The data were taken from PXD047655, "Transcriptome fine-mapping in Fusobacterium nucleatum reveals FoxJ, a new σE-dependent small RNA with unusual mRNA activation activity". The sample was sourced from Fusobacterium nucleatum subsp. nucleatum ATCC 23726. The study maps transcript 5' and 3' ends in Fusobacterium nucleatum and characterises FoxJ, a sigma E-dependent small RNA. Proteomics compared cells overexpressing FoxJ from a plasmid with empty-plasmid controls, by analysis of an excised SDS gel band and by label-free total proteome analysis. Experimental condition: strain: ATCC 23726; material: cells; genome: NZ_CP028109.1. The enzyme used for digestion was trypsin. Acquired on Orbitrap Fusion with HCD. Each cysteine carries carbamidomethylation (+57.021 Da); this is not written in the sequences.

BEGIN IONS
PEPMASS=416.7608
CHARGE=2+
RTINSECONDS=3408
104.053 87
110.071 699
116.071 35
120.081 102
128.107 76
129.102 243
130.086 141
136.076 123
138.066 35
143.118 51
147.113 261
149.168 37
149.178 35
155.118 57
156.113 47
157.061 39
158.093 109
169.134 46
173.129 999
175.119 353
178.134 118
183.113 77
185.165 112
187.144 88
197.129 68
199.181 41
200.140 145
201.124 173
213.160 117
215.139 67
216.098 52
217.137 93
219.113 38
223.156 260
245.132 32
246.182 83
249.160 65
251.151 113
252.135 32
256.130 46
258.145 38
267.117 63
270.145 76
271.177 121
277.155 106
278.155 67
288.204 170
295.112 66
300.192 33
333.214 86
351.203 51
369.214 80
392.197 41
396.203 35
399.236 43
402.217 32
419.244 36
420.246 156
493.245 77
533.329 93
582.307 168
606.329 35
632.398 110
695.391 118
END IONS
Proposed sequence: SIVLSSVK
ID confidence: 50%
Alternatives: SIVISSVK 50%
I/L variants: identical fragment masses.
Annotated peaks (best match):
- 147.113: y1
- 246.182: y2
- 333.214: y3
- 420.246: y4
- 533.329: y5
- 632.398: y6
- 201.124: b2
- 300.192: b3
- 129.102: y1-H2O
- 130.086: y1-NH3
- 183.113: b2-H2O
- 173.129: a2